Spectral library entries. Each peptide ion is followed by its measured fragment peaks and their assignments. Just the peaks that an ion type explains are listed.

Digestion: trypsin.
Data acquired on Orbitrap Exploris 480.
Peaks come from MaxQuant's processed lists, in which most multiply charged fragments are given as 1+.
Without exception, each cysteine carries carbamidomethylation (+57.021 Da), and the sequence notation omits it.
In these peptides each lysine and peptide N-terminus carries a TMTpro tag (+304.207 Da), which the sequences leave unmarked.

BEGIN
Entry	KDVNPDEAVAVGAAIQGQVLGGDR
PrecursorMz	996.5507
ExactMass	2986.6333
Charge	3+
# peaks
175.119/12 "y1+"
801.420/9 "y8+"
852.541/15 "b2+"
929.476/8 "y9+"
1042.558/8 "y10+"
1065.651/46 "b4+"
1184.639/7 "y12+"
1241.656/52 "y13+"
1277.730/35 "b6+"
1340.721/24 "y14+"
1406.773/50 "b7+"
1411.754/8 "y15+"
1449.811/8 "a8+"
1477.810/100 "b8+"
1576.880/47 "b9+"
1647.915/48 "b10+"
END
Probability correct: 99%

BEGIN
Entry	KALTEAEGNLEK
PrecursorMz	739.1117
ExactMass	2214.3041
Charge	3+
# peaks
305.213/41 "whole tag"
451.318/100 "y1+"
461.321/25 "b3++"
511.848/10 "b4++"
576.366/48 "b5++"
580.362/45 "y2+"
676.400/37 "b7++"
693.444/36 "y3+"
864.511/40 "y5+"
1064.584/12 "y7+"
1193.627/16 "y8+"
1222.762/36 "b6+"
1522.866/45 "b9+"
END
Probability correct: 99%

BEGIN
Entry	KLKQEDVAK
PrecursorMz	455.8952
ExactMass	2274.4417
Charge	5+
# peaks
305.214/21 "whole tag"
425.803/4 "b2++"
451.319/47 "y1+"
522.355/37 "y2+"
585.371/6 "b7+++"
737.515/36 "b1+"
1282.900/69 "b3+"
1410.957/34 "b4+"
1655.027/100 "b6+"
END
Probability correct: 99%